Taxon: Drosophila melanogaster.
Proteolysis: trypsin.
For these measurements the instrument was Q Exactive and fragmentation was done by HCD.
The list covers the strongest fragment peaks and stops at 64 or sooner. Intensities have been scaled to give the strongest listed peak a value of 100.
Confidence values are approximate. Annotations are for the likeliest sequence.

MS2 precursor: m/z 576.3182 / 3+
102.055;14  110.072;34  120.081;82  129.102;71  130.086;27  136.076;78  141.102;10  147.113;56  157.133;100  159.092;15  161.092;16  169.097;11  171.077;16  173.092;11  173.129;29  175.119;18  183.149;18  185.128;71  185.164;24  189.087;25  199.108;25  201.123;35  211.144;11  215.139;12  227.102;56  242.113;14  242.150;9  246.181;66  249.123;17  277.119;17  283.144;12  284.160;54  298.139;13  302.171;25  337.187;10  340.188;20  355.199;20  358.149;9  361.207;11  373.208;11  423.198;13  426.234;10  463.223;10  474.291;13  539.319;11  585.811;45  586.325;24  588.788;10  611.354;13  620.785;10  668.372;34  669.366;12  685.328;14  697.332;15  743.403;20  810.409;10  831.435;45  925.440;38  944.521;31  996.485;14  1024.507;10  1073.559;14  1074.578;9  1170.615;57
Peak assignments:
  147.11 y1
  246.18 y2
  361.21 y3
  474.29 y4
  611.35 y5
  668.37 y6
  831.44 y7
  944.52 y8
  1073.56 y9
  1170.62 y10
  585.81 y10^2
  185.13 b2
  373.21 b4
  129.10 y1-H2O
  130.09 y1-NH3
  355.20 b4-H2O
  539.32 b6-H2O
  157.13 a2
  141.10 int AP-CO
  161.09 int TS-CO
  169.10 int AP
  171.08 int TS-H2O
  173.09 int AT
  173.13 int SL-CO
  189.09 int TS
  199.11 int PE-CO
  201.12 int SL
  227.10 int PE
  284.16 int TSL-H2O
  298.14 int APE
  302.17 int TSL
  340.19 int PEI
  358.15 int YGH
  423.20 int GHLD
  697.33 int PEIYGH
  102.06 immonium E
  110.07 immonium H
  136.08 immonium Y
Top candidate: LATSLAPEIYGHLDVK (secure)
Chemical formula: C79H127N19O24
Theoretical neutral mass: 1725.9301 Da
Bond coverage: 12 of 15
Protein match: DNA replication licensing factor Mcm7 (Mcm7, Q9XYU0)